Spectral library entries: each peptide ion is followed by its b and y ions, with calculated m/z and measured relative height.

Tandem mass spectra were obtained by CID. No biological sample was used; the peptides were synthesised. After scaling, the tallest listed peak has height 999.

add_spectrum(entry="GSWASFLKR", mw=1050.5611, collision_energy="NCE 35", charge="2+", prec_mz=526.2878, ms2=[(175.119, 90, "y1"), (282.187, 10, "y4(2+)"), (303.214, 100, "y2"), (325.703, 40, "y5(2+)"), (331.140, 110, "b3"), (361.221, 90, "y6(2+)"), (402.177, 80, "b4"), (416.298, 140, "y3"), (454.261, 729, "y7(2+)"), (489.209, 40, "b5"), (497.777, 100, "y8(2+)"), (563.366, 270, "y4"), (636.278, 20, "b6"), (650.398, 999, "y5"), (721.436, 709, "y6"), (749.362, 30, "b7"), (877.457, 10, "b8"), (907.515, 80, "y7")])

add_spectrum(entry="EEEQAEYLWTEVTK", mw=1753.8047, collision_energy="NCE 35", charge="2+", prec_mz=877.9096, ms2=[(259.092, 10, "b2"), (347.229, 110, "y3"), (388.135, 50, "b3"), (476.271, 200, "y4"), (516.194, 40, "b4"), (520.277, 10, "y8(2+)"), (577.319, 569, "y5"), (584.798, 30, "y9(2+)"), (587.231, 120, "b5"), (620.316, 10, "y10(2+)"), (684.346, 70, "y11(2+)"), (716.273, 170, "b6"), (748.867, 180, "y12(2+)"), (763.398, 999, "y6"), (813.388, 20, "y13(2+)"), (992.421, 310, "b8"), (1039.546, 859, "y8"), (1168.589, 539, "y9"), (1178.500, 210, "b9"), (1239.626, 390, "y10"), (1279.548, 120, "b10"), (1367.684, 90, "y11"), (1408.590, 50, "b11"), (1496.727, 60, "y12"), (1507.659, 80, "b12"), (1608.706, 60, "b13")])

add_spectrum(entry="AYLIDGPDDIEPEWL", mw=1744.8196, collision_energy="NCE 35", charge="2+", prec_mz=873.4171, ms2=[(318.181, 80, "y2"), (348.192, 90, "b3"), (461.276, 90, "b4"), (544.277, 609, "y4"), (576.303, 60, "b5"), (633.324, 20, "b6"), (673.319, 320, "y5"), (786.403, 30, "y6"), (845.404, 70, "b8"), (901.430, 10, "y7"), (960.431, 40, "b9"), (1073.515, 440, "b10"), (1113.510, 40, "y9"), (1170.531, 90, "y10"), (1202.558, 999, "b11"), (1285.558, 200, "y11"), (1398.642, 70, "y12"), (1428.653, 280, "b13")])

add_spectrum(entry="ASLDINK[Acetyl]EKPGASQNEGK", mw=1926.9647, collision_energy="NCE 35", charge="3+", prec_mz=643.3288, ms2=[(204.134, 10, "y2"), (387.187, 110, "b4"), (444.215, 599, "y9(2+)"), (447.220, 20, "y4"), (500.271, 200, "b5"), (508.262, 110, "y10(2+)"), (521.282, 140, "b9(2+)"), (569.809, 40, "b10(2+)"), (572.783, 140, "y11(2+)"), (575.278, 10, "y5"), (598.320, 20, "b11(2+)"), (614.314, 60, "b6"), (633.838, 10, "b12(2+)"), (657.836, 130, "y12(2+)"), (662.310, 50, "y6"), (714.857, 519, "y13(2+)"), (733.348, 20, "y7"), (741.383, 10, "b14(2+)"), (771.400, 450, "y14(2+)"), (784.420, 60, "b7"), (790.369, 70, "y8"), (828.913, 999, "y15(2+)"), (862.926, 30, "b16(2+)"), (885.455, 509, "y16(2+)"), (887.422, 699, "y9"), (913.463, 220, "b8"), (928.971, 50, "y17(2+)"), (1041.557, 230, "b9")])

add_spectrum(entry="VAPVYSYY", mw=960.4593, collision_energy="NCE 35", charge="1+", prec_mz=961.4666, ms2=[(345.145, 20, "y2"), (367.234, 20, "b4"), (530.297, 130, "b5"), (595.240, 90, "y4"), (617.329, 140, "b6"), (780.393, 539, "b7"), (791.361, 999, "y6"), (862.398, 20, "y7")])

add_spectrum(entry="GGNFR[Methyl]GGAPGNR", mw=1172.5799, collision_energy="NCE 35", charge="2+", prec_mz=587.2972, ms2=[(175.119, 90, "y1"), (229.093, 100, "b3"), (286.151, 70, "y6(2+)"), (289.162, 30, "y2"), (330.664, 80, "b7(2+)"), (346.183, 30, "y3"), (366.183, 120, "b8(2+)"), (376.162, 190, "b4"), (399.720, 30, "y8(2+)"), (414.709, 60, "b9(2+)"), (443.236, 480, "y4"), (473.254, 220, "y9(2+)"), (500.241, 60, "b11(2+)"), (514.273, 140, "y5"), (530.276, 150, "y10(2+)"), (546.278, 310, "b5"), (558.786, 250, "y11(2+)"), (571.295, 509, "y6"), (603.300, 40, "b6"), (628.316, 969, "y7"), (660.321, 70, "b7"), (731.358, 999, "b8"), (798.433, 50, "y8"), (828.411, 30, "b9"), (885.433, 100, "b10"), (945.501, 20, "y9"), (999.476, 410, "b11")])

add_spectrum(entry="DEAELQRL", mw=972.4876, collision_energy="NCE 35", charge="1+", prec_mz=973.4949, ms2=[(316.114, 20, "b3"), (416.262, 50, "y3"), (445.157, 30, "b4"), (529.346, 210, "y4"), (558.241, 30, "b5"), (658.388, 10, "y5"), (729.425, 549, "y6"), (842.400, 140, "b7"), (858.468, 999, "y7")])

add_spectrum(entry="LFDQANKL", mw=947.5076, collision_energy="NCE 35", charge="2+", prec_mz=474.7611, ms2=[(260.197, 110, "y2"), (261.160, 320, "b2"), (344.685, 50, "y6(2+)"), (374.240, 90, "y3"), (376.187, 100, "b3"), (409.214, 210, "b7(2+)"), (418.219, 100, "y7(2+)"), (445.277, 120, "y4"), (504.245, 80, "b4"), (573.336, 100, "y5"), (575.282, 80, "b5"), (688.362, 999, "y6"), (689.325, 390, "b6"), (817.420, 210, "b7"), (835.431, 100, "y7")])

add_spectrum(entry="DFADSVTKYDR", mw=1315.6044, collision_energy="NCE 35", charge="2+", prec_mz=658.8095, ms2=[(263.103, 170, "b2"), (290.146, 50, "y2"), (334.140, 100, "b3"), (341.680, 30, "y5(2+)"), (391.214, 20, "y6(2+)"), (432.709, 50, "b8(2+)"), (434.730, 260, "y7(2+)"), (449.167, 90, "b4"), (453.209, 240, "y3"), (492.243, 210, "y8(2+)"), (514.240, 20, "b9(2+)"), (527.762, 380, "y9(2+)"), (536.199, 90, "b5"), (571.754, 50, "b10(2+)"), (581.304, 380, "y4"), (601.296, 999, "y10(2+)"), (635.267, 80, "b6"), (682.352, 509, "y5"), (736.315, 70, "b7"), (781.420, 190, "y6"), (864.410, 20, "b8"), (868.452, 350, "y7"), (983.479, 210, "y8"), (1027.473, 100, "b9"), (1054.516, 130, "y9"), (1142.500, 190, "b10")])

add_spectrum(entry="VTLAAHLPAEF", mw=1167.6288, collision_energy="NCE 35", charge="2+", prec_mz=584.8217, ms2=[(166.086, 40, "y1"), (201.123, 60, "b2"), (295.129, 60, "y2"), (297.174, 20, "b6(2+)"), (314.207, 20, "b3"), (357.184, 40, "y6(2+)"), (366.166, 20, "y3"), (385.245, 60, "b4"), (402.242, 30, "b8(2+)"), (428.222, 40, "y8(2+)"), (437.761, 60, "b9(2+)"), (456.282, 50, "b5"), (463.219, 240, "y4"), (484.764, 200, "y9(2+)"), (502.282, 999, "b10(2+)"), (535.287, 90, "y10(2+)"), (576.303, 310, "y5"), (593.341, 60, "b6"), (706.425, 330, "b7"), (713.362, 120, "y6"), (784.399, 190, "y7"), (803.477, 130, "b8"), (855.436, 140, "y8"), (874.515, 280, "b9"), (968.520, 200, "y9"), (1003.557, 699, "b10"), (1069.568, 20, "y10")])

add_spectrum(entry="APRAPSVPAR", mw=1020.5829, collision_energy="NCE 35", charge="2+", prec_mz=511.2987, ms2=[(169.097, 90, "b2"), (175.119, 410, "y1"), (246.156, 40, "y2"), (265.158, 20, "y5(2+)"), (290.664, 180, "b6(2+)"), (313.685, 170, "y6(2+)"), (325.198, 210, "b3"), (340.198, 20, "b7(2+)"), (343.209, 230, "y3"), (349.203, 30, "y7(2+)"), (388.724, 70, "b8(2+)"), (396.235, 130, "b4"), (424.243, 80, "b9(2+)"), (427.254, 420, "y8(2+)"), (442.277, 80, "y4"), (475.780, 190, "y9(2+)"), (493.288, 979, "b5"), (529.309, 60, "y5"), (580.320, 60, "b6"), (626.362, 849, "y6"), (679.389, 999, "b7"), (697.399, 889, "y7"), (776.441, 70, "b8"), (847.478, 689, "b9"), (853.500, 10, "y8")])

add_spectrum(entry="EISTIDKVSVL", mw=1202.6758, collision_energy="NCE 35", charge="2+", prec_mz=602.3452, ms2=[(231.170, 150, "y2"), (243.134, 110, "b2"), (318.202, 70, "y3"), (330.166, 30, "b3"), (387.242, 10, "y7(2+)"), (417.271, 60, "y4"), (431.214, 50, "b4"), (437.766, 10, "y8(2+)"), (443.748, 50, "b8(2+)"), (481.282, 80, "y9(2+)"), (487.264, 160, "b9(2+)"), (536.798, 999, "b10(2+)"), (537.824, 70, "y10(2+)"), (544.298, 190, "b5"), (545.366, 280, "y5"), (659.325, 100, "b6"), (660.393, 619, "y6"), (773.477, 190, "y7"), (787.420, 60, "b7"), (874.524, 100, "y8"), (886.488, 190, "b8"), (961.556, 410, "y9"), (973.520, 340, "b9"), (1072.589, 280, "b10")])

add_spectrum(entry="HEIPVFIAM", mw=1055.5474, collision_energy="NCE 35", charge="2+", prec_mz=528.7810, ms2=[(221.095, 90, "y2"), (334.180, 20, "y3"), (362.195, 20, "b6(2+)"), (380.193, 30, "b3"), (418.737, 210, "b7(2+)"), (454.255, 999, "b8(2+)"), (477.246, 30, "b4"), (481.248, 20, "y4"), (576.314, 20, "b5"), (677.369, 20, "y6"), (723.382, 50, "b6"), (836.466, 220, "b7"), (907.504, 140, "b8")])

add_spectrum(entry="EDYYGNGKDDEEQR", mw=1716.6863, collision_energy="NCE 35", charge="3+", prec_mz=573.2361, ms2=[(175.119, 20, "y1"), (245.077, 20, "b2"), (281.135, 10, "y4(2+)"), (303.178, 80, "y2"), (338.648, 30, "y5(2+)"), (396.162, 30, "y6(2+)"), (408.140, 10, "b3"), (432.220, 160, "y3"), (460.209, 80, "y7(2+)"), (488.720, 360, "y8(2+)"), (521.709, 10, "b9(2+)"), (545.742, 200, "y9(2+)"), (561.263, 999, "y4"), (655.784, 509, "y11(2+)"), (676.290, 80, "y5"), (737.316, 170, "y12(2+)"), (772.295, 10, "b13(2+)"), (791.317, 180, "y6"), (976.433, 20, "y8")])